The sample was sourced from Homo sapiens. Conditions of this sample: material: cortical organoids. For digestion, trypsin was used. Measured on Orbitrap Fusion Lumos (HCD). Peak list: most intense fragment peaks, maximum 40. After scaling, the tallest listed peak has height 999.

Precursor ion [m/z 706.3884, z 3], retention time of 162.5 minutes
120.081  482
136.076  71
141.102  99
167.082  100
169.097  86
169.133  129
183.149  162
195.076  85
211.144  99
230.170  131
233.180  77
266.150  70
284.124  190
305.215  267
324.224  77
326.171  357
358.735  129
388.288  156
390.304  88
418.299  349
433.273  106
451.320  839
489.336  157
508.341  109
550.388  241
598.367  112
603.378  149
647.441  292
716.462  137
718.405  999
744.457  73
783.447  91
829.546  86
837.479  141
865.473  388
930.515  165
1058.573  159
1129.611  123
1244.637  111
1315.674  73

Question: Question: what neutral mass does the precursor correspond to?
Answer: 2116.143 Da, the result of (m/z minus 1.00728) times 3.

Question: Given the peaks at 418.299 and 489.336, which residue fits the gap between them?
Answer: gap=71.037; residue=alanine (A); residue mass=71.037

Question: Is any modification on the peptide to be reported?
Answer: Yes, this peptide carries a TMTpro tag on the N-terminus, phosphorylation on S10 and a TMTpro tag on K13.

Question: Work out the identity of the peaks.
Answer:
* 451.32 = y1
* 550.39 = y2
* 647.44 = y3
* 324.22 = y3^2+
* 418.30 = b1
* 489.34 = b2
* 603.38 = b3
* 718.41 = b4
* 865.47 = b5
* 716.46 = y4-98
* 358.74 = y4-98^2+
* 829.55 = y5-98
* 390.30 = a1
* 837.48 = a5
* 183.15 = internal PL-28
* 211.14 = internal PL
* 326.17 = internal PLD
* 120.08 = imm F
* 305.22 = tag ion

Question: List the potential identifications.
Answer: (tmtpro)-LANDFPLDLS(ph)PVK(tmtpro)
Chance of being right: 0.99